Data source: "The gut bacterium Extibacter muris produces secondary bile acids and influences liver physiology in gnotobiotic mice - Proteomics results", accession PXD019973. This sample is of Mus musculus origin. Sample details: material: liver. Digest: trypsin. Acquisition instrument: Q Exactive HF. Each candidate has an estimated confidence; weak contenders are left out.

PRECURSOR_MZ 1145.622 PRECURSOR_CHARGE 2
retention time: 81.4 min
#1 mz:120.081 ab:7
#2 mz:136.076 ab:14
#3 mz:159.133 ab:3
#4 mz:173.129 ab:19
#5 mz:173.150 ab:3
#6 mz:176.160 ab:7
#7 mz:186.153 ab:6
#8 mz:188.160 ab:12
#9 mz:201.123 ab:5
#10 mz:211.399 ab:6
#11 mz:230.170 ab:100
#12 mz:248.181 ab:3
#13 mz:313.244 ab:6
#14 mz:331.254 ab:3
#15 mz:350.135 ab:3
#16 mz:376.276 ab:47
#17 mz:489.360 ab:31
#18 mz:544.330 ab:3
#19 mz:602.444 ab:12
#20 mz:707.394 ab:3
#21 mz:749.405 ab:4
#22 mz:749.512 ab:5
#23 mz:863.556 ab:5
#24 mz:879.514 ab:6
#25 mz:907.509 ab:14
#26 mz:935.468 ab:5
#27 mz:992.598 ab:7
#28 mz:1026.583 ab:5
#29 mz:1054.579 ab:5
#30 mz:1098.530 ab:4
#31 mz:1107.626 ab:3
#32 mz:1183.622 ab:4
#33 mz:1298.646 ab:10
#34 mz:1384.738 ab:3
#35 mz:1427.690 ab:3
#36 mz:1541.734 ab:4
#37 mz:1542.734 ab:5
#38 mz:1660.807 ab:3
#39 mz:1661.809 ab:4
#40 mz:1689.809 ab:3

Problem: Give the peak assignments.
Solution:
  120.081 imm F
  136.076 imm Y
  173.129 a2
  201.123 b2
  230.170 cleaved tag
  350.135 internal YGE
  376.276 y1
  489.360 y2
  544.330 internal GEK(tmt)
  602.444 y3
  707.394 internal YGEK(tmt)
  749.405 internal K(tmt)FED
  749.512 y4
  863.556 y5
  879.514 a6
  907.509 b6
  992.598 y6
  1026.583 a7
  1054.579 b7
  1107.626 y7
  1183.622 b8
  1298.646 b9
  1427.690 b10
  1541.734 b11
  1542.734 b11 isotope

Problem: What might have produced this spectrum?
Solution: {"SIYGEK(tmt)FEDENFILK(tmt)": "high, 99%"}

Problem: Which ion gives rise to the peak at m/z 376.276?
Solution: For m/z 376.276, the assignment is y1: the last residue (K), charge 1+.

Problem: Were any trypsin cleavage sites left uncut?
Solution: 1 left uncut: after K6.

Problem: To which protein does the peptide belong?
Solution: Peptidyl-prolyl cis-trans isomerase A (Ppia, P17742), residues 77 to 91.

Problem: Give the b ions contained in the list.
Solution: b2, b6, b7, b8, b9, b10 and b11.